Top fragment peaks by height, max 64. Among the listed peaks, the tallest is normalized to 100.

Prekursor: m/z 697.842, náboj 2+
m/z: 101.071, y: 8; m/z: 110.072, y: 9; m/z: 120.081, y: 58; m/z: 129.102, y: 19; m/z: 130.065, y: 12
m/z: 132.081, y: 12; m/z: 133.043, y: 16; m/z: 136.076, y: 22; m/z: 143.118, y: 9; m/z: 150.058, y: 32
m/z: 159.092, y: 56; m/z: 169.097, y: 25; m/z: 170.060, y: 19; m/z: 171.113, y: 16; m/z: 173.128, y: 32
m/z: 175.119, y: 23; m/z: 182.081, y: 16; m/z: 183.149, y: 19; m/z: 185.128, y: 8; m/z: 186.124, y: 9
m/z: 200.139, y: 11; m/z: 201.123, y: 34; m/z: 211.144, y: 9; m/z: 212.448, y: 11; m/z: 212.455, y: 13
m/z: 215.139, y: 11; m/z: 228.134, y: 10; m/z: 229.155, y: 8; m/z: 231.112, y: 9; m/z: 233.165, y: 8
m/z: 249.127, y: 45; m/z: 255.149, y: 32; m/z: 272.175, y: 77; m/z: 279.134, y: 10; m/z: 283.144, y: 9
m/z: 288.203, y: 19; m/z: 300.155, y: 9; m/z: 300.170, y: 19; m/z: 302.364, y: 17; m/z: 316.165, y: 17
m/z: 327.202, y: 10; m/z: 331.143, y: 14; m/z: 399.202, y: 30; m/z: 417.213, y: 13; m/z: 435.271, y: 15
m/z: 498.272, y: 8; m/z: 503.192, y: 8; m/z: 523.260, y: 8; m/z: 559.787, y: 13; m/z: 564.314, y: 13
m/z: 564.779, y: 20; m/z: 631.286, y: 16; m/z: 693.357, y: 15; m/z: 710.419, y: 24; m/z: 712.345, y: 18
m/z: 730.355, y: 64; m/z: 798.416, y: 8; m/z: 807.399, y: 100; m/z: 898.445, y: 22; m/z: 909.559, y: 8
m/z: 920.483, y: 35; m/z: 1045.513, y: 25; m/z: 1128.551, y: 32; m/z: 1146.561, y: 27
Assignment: LGC[+57.0215]GDKVPAFTVM, probability 99%
Molecular formula: C61H99N15O18S2 | Share of listed intensity explained: 34% | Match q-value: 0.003 | Measured neutral mass: 1393.669 Da | Stretches of unproven order: L1-G2, G4-D5, P8-A9
Fragment assignments:
m/z: 101.071, y: 8, ion: n/a; m/z: 110.072, y: 9, ion: n/a; m/z: 120.081, y: 58, ion: immonium F; m/z: 129.102, y: 19, ion: n/a; m/z: 130.065, y: 12, ion: n/a
m/z: 132.081, y: 12, ion: n/a; m/z: 133.043, y: 16, ion: immonium C(cam); m/z: 136.076, y: 22, ion: n/a; m/z: 143.118, y: 9, ion: a(2); m/z: 150.058, y: 32, ion: y(1)
m/z: 159.092, y: 56, ion: n/a; m/z: 169.097, y: 25, ion: n/a; m/z: 170.060, y: 19, ion: n/a; m/z: 171.113, y: 16, ion: b(2); m/z: 173.128, y: 32, ion: n/a
m/z: 175.119, y: 23, ion: n/a; m/z: 182.081, y: 16, ion: n/a; m/z: 183.149, y: 19, ion: n/a; m/z: 185.128, y: 8, ion: n/a; m/z: 186.124, y: 9, ion: n/a
m/z: 200.139, y: 11, ion: n/a; m/z: 201.123, y: 34, ion: n/a; m/z: 211.144, y: 9, ion: n/a; m/z: 212.448, y: 11, ion: n/a; m/z: 212.455, y: 13, ion: n/a
m/z: 215.139, y: 11, ion: n/a; m/z: 228.134, y: 10, ion: n/a; m/z: 229.155, y: 8, ion: n/a; m/z: 231.112, y: 9, ion: n/a; m/z: 233.165, y: 8, ion: n/a
m/z: 249.127, y: 45, ion: y(2); m/z: 255.149, y: 32, ion: n/a; m/z: 272.175, y: 77, ion: n/a; m/z: 279.134, y: 10, ion: n/a; m/z: 283.144, y: 9, ion: n/a
m/z: 288.203, y: 19, ion: n/a; m/z: 300.155, y: 9, ion: n/a; m/z: 300.170, y: 19, ion: n/a; m/z: 302.364, y: 17, ion: n/a; m/z: 316.165, y: 17, ion: int. PAF
m/z: 327.202, y: 10, ion: n/a; m/z: 331.143, y: 14, ion: b(3); m/z: 399.202, y: 30, ion: n/a; m/z: 417.213, y: 13, ion: int. PAFT; m/z: 435.271, y: 15, ion: n/a
m/z: 498.272, y: 8, ion: n/a; m/z: 503.192, y: 8, ion: b(5); m/z: 523.260, y: 8, ion: b(10)^2+; m/z: 559.787, y: 13, ion: n/a; m/z: 564.314, y: 13, ion: n/a
m/z: 564.779, y: 20, ion: b(11)-H2O^2+; m/z: 631.286, y: 16, ion: b(6); m/z: 693.357, y: 15, ion: n/a; m/z: 710.419, y: 24, ion: n/a; m/z: 712.345, y: 18, ion: b(7)-H2O
m/z: 730.355, y: 64, ion: b(7); m/z: 798.416, y: 8, ion: n/a; m/z: 807.399, y: 100, ion: n/a; m/z: 898.445, y: 22, ion: b(9); m/z: 909.559, y: 8, ion: n/a
m/z: 920.483, y: 35, ion: n/a; m/z: 1045.513, y: 25, ion: b(10); m/z: 1128.551, y: 32, ion: b(11)-H2O; m/z: 1146.561, y: 27, ion: b(11)

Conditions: The sample was taken from Legionella pneumophila. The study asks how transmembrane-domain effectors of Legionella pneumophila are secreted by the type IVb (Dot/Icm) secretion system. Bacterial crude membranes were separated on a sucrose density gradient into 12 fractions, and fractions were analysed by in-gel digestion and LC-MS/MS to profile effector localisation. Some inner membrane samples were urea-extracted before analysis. Enzymatic digestion was performed using trypsin. Which instrument and fragmentation? Q Exactive and HCD.